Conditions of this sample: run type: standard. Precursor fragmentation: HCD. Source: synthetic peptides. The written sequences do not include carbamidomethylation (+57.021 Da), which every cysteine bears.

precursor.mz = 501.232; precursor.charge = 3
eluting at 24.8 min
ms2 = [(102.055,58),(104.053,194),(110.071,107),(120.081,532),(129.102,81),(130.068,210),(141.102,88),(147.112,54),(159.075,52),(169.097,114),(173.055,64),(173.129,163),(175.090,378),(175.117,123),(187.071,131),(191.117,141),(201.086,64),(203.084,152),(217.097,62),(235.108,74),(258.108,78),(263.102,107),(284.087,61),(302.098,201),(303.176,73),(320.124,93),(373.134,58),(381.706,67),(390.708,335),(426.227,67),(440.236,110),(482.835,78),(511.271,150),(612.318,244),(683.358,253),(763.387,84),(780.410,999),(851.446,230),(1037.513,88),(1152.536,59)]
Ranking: {"MAFDGEAPATAHQR": 0.99}
Modified residues: none | Molecular formula: C63H96N20O21S | Theoretical neutral mass: 1500.6780 Da | Intensity explained: 87% | Bond coverage: 11 of 13 | Neutral mass: 1500.674 Da | Residues whose order the peaks leave open: M1-A2, G5-E6
Assignments:
780.410	y7
120.081	immonium F
175.090	a2
390.708	y7²⁺
683.358	y6
612.318	y5
851.446	y8
302.098	int DGE
104.053	immonium M
203.084	b2
511.271	y4
187.071	int GE
175.117	y1
169.097	int AP
440.236	y3
110.071	immonium H
263.102	int FD
320.124	int FDG
1037.513	y10
141.102	int AP-CO
763.387	y7-NH3
258.108	int GEA
235.108	int FD-CO
303.176	y2
381.706	y7-H2O²⁺
426.227	y8²⁺
201.086	int EA
173.055	int DG
284.087	int DGE-H2O
1152.536	y11
373.134	int DGEA
102.055	immonium E
159.075	int GE-CO